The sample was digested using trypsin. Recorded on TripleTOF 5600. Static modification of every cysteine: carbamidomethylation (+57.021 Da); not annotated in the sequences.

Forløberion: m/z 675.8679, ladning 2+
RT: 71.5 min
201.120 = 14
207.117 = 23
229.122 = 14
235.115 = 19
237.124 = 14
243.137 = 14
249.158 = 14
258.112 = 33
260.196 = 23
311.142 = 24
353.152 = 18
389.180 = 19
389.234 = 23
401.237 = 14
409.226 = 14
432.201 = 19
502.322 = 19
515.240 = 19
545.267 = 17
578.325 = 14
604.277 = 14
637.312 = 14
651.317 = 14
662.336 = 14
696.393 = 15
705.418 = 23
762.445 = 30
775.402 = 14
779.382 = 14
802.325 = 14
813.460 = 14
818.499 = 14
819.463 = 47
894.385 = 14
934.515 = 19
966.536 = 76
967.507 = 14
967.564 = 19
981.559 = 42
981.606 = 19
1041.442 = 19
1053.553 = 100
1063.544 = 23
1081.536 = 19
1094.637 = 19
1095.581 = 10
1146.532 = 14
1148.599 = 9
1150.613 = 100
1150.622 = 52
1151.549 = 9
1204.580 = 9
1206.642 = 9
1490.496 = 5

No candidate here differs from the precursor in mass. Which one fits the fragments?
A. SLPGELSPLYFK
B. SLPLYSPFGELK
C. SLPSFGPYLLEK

Answer: C

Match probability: 99%
Peak assignments:
1150.613	y10
1053.553	y9
966.536	y8
819.463	y7
762.445	y6
389.234	y3
502.322	y4
389.180	int PSFG
401.237	y7-H2O++
201.120	b2